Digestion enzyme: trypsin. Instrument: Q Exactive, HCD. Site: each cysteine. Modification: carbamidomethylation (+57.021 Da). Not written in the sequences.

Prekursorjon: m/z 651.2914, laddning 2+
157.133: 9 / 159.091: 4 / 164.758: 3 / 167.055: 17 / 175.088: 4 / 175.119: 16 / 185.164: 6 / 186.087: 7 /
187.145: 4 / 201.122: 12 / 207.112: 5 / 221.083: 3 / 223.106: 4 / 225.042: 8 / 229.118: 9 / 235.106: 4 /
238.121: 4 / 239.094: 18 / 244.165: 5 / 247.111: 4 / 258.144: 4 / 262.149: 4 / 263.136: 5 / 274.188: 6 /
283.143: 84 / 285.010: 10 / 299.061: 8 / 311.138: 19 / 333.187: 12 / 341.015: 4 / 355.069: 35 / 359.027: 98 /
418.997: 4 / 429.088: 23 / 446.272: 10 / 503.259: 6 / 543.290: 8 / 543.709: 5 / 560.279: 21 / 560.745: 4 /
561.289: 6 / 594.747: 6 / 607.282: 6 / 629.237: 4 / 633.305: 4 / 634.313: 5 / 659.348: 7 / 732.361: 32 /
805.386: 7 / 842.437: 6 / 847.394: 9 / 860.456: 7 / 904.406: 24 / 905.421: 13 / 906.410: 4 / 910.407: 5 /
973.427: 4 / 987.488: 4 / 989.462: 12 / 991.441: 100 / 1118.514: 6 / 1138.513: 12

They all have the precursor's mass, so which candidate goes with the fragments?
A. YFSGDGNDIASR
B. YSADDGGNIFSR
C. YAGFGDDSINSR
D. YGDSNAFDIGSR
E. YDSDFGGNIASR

Chosen: A (YFSGDGNDIASR).

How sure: high
Fragment ions:
mz,ion
175.12,y1
262.15,y2
333.19,y3
446.27,y4
561.29,y5
732.36,y7
847.39,y8
904.41,y9
991.44,y10
1138.51,y11
311.14,b2
543.29,y5-H2O
973.43,y10-H2O
560.75,y11-H2O²⁺
283.14,a2
201.12,internal DI-CO
207.11,internal FS-CO
229.12,internal DI
235.11,internal FS